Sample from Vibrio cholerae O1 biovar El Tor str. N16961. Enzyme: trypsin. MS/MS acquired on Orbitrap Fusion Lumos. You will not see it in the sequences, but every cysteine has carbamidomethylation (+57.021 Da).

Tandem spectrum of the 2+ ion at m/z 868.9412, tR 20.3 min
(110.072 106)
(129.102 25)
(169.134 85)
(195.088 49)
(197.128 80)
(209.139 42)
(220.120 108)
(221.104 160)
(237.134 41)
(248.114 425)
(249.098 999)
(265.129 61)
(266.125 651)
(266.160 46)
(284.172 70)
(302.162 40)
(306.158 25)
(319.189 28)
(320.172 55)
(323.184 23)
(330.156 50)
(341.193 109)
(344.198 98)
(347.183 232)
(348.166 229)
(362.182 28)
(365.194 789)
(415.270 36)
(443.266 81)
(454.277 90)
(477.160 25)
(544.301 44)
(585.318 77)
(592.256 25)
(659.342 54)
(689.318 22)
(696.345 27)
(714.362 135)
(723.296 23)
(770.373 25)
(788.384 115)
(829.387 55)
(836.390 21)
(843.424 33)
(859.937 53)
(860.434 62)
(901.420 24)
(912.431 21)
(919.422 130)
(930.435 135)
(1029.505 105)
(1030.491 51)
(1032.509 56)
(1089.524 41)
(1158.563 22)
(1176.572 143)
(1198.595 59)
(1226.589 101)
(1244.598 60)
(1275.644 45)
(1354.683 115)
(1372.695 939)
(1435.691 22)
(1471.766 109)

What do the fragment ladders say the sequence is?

Precursor (2+) at m/z 868.9412: neutral mass 1735.868 Da.

y series from the C-terminal end, starting value H2O + H+ (19.018):
y2 284.172: +265.154 = possibly H + K (order not shown)
y3 341.193: +57.021 = G
y4 454.277: +113.084 = L/I
y5 585.318: +131.041 = M
y6 714.362: +129.044 = E
y7 829.387: +115.025 = D
y8 930.435: +101.048 = T
y9 1029.505: +99.070 = V
y10 1176.572: +147.067 = F
y11 1275.644: +99.072 = V
y12 1372.695: +97.051 = P
y13 1471.766: +99.071 = V
The last y ion falls 265.11 short of MH+, which corresponds to possibly H + Q (order not shown)

b series, N-terminal residue first, counted from a proton (1.007):
b2 266.125: +265.118 = possibly H + Q (order not shown)
b3 365.194: +99.069 = V

These singly charged ions give only part of the sequence: [265.118 Da]VPVFVTDEMLG[265.154 Da]. Read L as L or I.

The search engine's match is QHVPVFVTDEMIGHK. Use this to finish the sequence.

Gap 265.118 -> QH (265.117)
Gap 265.154 -> HK (265.154)
Calculated mass 1735.872 Da; observed 1735.868 Da.

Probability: 99%
Annotation:
110.072 → imm. H
129.102 → y1-H2O
169.134 → internal VP-CO
195.088 → internal GH
197.128 → internal VP
209.139 → internal HV-CO
237.134 → internal HV
248.114 → b2-H2O
249.098 → b2-NH3
266.125 → b2
266.160 → y2-H2O
284.172 → y2
323.184 → y3-H2O
341.193 → y3
344.198 → internal PVF
347.183 → b3-H2O
348.166 → b3-NH3
365.194 → b3
443.266 → internal VPVF
454.277 → y4
585.318 → y5
659.342 → internal PVFVTD
696.345 → y6-H2O
714.362 → y6
829.387 → y7
859.937 → p-H2O^2
860.434 → p-NH3^2
912.431 → y8-H2O
930.435 → y8
1029.505 → y9
1158.563 → y10-H2O
1176.572 → y10
1275.644 → y11
1354.683 → y12-H2O
1372.695 → y12
1471.766 → y13